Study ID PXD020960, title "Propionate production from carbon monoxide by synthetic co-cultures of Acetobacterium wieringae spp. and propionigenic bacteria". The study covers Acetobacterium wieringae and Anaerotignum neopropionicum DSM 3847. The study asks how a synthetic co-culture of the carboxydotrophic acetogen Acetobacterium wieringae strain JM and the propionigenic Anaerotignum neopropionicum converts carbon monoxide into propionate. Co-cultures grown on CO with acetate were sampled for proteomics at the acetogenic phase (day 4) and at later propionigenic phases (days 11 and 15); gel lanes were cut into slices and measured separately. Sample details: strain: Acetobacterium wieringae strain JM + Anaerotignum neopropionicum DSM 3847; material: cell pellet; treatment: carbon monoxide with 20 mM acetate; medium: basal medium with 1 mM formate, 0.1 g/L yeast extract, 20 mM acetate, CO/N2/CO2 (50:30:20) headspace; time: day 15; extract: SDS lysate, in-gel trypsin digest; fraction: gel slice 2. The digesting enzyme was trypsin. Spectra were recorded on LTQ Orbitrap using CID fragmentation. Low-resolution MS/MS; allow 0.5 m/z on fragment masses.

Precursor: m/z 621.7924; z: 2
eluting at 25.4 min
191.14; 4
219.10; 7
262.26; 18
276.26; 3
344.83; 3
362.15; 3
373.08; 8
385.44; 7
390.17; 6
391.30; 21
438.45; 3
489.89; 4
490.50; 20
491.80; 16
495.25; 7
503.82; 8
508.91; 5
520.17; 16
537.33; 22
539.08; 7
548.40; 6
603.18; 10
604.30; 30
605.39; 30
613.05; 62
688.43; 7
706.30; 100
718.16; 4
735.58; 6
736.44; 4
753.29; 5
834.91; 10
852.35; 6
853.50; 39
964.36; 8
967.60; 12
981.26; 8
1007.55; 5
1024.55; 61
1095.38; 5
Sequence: FAGNFTDVESR
Certainty: 99%
Molecular formula: C54H79N15O19
Precursor mass error: +2.1 ppm
Share of listed intensity explained: 76%
Bonds covered: 9 of 10
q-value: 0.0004
Ions assigned:
ion	m/z
y2	262.26
y3	391.30
y4	490.50
y5	605.39
y6	706.30
y7	853.50
y8	967.60
y9	1024.55
y10²⁺	548.40
b2	219.10
b3	276.26
b4	390.17
b5	537.33
b7	753.29
b8	852.35
y6-H2O	688.43
y6-H2O²⁺	344.83
y9-NH3	1007.55
y9-H2O²⁺	503.82
b5-NH3	520.17
a2	191.14
precursor-H2O²⁺	613.05